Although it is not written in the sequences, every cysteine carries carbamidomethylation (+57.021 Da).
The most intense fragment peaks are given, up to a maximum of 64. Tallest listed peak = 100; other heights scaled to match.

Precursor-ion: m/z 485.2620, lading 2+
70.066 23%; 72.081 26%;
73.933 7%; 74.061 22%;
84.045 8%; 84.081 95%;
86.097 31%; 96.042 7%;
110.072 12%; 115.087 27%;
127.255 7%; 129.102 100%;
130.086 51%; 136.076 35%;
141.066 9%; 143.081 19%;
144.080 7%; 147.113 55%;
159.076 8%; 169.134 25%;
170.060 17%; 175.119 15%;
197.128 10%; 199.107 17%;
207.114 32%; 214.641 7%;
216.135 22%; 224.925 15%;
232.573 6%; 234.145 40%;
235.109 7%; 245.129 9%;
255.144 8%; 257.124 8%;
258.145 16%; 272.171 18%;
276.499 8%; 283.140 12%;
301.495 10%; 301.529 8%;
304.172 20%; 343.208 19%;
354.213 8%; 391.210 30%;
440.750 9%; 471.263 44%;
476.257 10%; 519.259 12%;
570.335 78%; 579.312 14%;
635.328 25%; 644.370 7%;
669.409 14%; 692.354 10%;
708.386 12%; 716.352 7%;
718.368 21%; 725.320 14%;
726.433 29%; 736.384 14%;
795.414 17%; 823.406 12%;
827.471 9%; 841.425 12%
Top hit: AYRPFTSK
ID confidence: 98%
Modified residues: none | Molecular formula: C45H68N12O12 | Calculated mass: 968.5080 Da | Precursor error: +1.5 ppm | Cleavages seen: 5 of 7
Ion assignments:
* 129.102 = y1-H2O
* 84.081 = imm(K-NH3)
* 147.113 = y1
* 130.086 = y1-NH3
* 234.145 = y2
* 136.076 = imm(Y)
* 207.114 = a2
* 391.210 = b3
* 635.328 = b5
* 70.066 = imm(P)
* 74.061 = imm(T)
* 216.135 = y2-H2O
* 718.368 = b6-H2O
* 795.414 = a7
* 736.384 = b6
* 579.312 = y5
* 708.386 = a6
* 823.406 = b7
* 476.257 = parent-H2O²⁺
* 235.109 = b2
Probably co-isolated: AATGVVQAPR/2 at m/z 485.28, with b2 143.081, y1 175.119, y2 272.171, y3 343.208, y5 570.335, y6 669.409, y8 827.471

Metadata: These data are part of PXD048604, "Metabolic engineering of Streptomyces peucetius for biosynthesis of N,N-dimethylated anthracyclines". Source organism: Streptomyces peucetius subsp. caesius. The enzyme used for digestion was trypsin. Fragmentation by HCD; spectra measured on Q Exactive HF.